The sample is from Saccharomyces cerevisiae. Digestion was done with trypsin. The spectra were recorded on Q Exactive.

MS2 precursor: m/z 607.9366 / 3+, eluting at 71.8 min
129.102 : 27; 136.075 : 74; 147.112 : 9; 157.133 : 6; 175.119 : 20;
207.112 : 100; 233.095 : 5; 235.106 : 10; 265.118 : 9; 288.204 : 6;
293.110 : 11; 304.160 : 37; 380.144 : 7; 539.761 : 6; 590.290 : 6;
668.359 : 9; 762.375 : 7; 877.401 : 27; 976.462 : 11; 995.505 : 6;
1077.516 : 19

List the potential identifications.
#1 SFYESMTVDQSKDER: 99%

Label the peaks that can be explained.
y1 = 175.119, y2 = 304.160, y6 = 762.375, y7 = 877.401, y8 = 976.462, y9 = 1077.516, b2 = 235.106, a2 = 207.112, int MT = 233.095, int YE-CO = 265.118, int YE = 293.110, int YES = 380.144, Imm-Y = 136.075

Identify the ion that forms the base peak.
m/z 207.112 corresponds to a2, i.e. the first 2 residues (SF), charge 1+, minus CO.

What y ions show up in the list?
y1, y2, y6, y7, y8 and y9.